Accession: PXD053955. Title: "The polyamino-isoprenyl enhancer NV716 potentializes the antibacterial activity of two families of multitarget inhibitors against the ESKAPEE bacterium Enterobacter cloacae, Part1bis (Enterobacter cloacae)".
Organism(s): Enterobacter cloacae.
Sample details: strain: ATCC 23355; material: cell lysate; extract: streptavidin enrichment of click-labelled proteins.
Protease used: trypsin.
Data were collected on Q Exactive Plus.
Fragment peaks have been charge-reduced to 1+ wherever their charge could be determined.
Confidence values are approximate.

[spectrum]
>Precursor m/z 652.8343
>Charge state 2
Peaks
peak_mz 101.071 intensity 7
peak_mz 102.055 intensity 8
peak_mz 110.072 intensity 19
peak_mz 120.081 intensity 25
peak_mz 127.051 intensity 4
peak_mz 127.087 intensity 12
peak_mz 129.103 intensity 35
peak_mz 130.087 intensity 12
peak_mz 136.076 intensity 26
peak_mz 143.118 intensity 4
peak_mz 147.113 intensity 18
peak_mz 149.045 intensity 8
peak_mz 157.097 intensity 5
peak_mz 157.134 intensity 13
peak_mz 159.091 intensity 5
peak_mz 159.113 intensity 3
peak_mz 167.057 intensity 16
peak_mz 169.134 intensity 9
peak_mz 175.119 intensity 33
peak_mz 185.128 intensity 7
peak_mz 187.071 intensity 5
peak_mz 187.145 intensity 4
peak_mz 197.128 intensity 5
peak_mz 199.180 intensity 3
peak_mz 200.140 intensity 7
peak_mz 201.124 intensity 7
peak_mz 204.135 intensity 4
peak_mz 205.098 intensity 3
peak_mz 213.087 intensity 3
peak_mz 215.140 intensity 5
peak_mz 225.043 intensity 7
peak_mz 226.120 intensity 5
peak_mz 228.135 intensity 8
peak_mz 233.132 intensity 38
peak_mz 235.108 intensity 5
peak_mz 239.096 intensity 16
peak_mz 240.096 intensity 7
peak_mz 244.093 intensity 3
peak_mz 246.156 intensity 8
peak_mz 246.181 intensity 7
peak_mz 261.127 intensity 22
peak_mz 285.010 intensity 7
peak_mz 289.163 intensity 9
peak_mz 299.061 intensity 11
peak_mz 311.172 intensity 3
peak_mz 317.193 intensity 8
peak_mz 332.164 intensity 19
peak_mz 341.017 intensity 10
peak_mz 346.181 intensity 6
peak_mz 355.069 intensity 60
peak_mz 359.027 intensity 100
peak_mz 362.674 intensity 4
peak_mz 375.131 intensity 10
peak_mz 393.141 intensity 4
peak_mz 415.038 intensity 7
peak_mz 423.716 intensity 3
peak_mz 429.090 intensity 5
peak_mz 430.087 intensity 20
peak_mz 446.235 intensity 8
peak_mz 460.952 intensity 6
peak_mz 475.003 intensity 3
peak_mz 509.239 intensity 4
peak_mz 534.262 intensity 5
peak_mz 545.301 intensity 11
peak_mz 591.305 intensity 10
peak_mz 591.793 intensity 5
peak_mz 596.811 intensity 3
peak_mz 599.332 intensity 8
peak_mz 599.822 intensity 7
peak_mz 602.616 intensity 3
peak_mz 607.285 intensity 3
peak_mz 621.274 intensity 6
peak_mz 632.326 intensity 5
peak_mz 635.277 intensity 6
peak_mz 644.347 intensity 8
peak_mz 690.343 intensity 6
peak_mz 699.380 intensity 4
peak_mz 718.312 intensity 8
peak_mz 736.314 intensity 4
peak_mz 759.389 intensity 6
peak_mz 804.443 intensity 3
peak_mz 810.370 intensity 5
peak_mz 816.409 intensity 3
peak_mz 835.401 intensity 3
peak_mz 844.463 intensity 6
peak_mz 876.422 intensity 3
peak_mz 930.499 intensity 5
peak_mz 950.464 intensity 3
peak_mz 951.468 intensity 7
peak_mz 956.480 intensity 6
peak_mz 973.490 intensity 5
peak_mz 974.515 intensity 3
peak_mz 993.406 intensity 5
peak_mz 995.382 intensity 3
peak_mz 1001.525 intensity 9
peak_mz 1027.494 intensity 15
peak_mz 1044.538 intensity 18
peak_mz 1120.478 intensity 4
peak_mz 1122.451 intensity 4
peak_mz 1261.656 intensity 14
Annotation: 233.132 -> a2+ | 175.119 -> y1+ | 261.127 -> b2+ | 332.164 -> b3+ | 1044.538 -> y9+ | 545.301 -> y5+ | 446.235 -> y4+ | 317.193 -> y3+ | 246.156 -> y2+ | 102.055 -> immonium E | 101.071 -> immonium Q | 956.480 -> y8-NH3+ | 844.463 -> y7+ | 197.128 -> b2-CH4SO+ | 699.380 -> y6-NH3+
Possible peptides:
1. M(ox)LAEQK(carb)VEAAR - 90%
Modified residues: oxidation on M1 and carbamylation on K6; Calculated monoisotopic mass: 1303.6554 Da; Error: -1.1 ppm; Intensity explained: 20%; Backbone bonds with an ion: 8 of 10; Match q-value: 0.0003; Neutral mass: 1303.654 Da; Order not fixed by the main ion series: M1-L2, Q5-K6